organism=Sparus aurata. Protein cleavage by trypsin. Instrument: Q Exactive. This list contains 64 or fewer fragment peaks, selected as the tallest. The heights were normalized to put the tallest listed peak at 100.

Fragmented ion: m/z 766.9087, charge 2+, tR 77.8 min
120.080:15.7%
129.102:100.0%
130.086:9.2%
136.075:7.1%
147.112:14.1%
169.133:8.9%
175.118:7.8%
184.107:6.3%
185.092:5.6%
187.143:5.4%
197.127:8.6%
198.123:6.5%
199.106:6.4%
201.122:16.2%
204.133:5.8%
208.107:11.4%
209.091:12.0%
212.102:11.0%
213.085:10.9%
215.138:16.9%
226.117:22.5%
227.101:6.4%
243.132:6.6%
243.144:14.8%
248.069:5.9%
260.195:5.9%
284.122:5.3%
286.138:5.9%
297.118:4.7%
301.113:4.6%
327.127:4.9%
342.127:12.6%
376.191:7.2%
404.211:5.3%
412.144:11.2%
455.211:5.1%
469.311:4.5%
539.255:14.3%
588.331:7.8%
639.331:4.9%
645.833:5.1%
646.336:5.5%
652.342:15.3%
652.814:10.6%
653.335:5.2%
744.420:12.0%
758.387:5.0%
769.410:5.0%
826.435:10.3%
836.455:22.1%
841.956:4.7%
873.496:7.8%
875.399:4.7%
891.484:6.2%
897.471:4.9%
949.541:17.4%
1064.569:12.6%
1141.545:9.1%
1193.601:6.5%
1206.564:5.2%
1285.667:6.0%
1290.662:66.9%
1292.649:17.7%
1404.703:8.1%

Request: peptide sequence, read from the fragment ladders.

Given a precursor m/z of 766.9087 and a charge of 2+, the neutral mass equals 1531.803 Da.

Reading the y ions from the C-terminus, with water plus a proton (19.018) as the start:
y1 175.118: +156.100 = R
y3 376.191: +201.073 = possibly N + S (order not shown)
y4 539.255: +163.064 = Y
y5 652.342: +113.087 = L/I
y7 836.455: +184.113 = possibly A + L/I (order not shown)
y8 949.541: +113.086 = L/I
y9 1064.569: +115.028 = D
y10 1193.601: +129.032 = E
y11 1290.662: +97.061 = P
y12 1404.703: +114.041 = N
Gap from the last y ion to MH+: 128.11 = K

That gives KNPEDL(184.113 Da)LY(201.073 Da)R; these steps do not settle the rest. L stands for leucine or isoleucine, which have the same mass.

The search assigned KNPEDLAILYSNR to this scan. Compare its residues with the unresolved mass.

184.113: AI, 184.121 by calculation
201.073: SN, 201.075 by calculation
The peptide's calculated mass is 1531.799 Da.

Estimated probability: 99%
Fragment matches: y1 = 175.12, y3 = 376.19, y4 = 539.26, y5 = 652.34, y7 = 836.46, y8 = 949.54, y9 = 1064.57, y10 = 1193.60, y11 = 1290.66, y11++ = 645.83, y12 = 1404.70, b2 = 243.14, b2-NH3 = 226.12, precursor-NH3++ = 758.39, internal PED = 342.13, internal PEDL = 455.21, internal PEDLAI = 639.33, immonium Y = 136.08, y11++ iso1 = 646.34
Further peaks fit a co-eluting peptide: IEDGNDFGVAIQEK/2 at m/z 767.88, with y1 = 147.11, b2 = 243.13, y3 = 404.21, y5 = 588.33, y7 = 744.42, y8 = 891.48